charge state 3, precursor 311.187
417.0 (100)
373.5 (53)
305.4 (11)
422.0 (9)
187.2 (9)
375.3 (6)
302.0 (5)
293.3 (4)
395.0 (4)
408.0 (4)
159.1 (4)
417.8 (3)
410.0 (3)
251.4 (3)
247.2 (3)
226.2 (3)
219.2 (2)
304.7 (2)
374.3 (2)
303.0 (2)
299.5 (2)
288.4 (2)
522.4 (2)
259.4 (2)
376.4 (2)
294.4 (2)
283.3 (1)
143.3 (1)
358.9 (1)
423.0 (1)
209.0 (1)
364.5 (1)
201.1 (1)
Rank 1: VSLDKLEK
Posterior probability: 0.70
Fragment annotation: a2 159.1 | b2 187.2 | parent-H2O 3+ 305.4 | y6 2+ 373.5 | y7 2+ 417.0

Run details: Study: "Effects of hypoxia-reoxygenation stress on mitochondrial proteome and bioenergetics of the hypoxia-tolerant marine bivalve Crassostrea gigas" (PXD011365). The sample was obtained from Magallana gigas. Sample details: material: gill mitochondria; extract: phosphoprotein-enriched mitochondrial proteins. Proteolytic enzyme: trypsin. Low-resolution MS/MS; allow 0.5 m/z on fragment masses.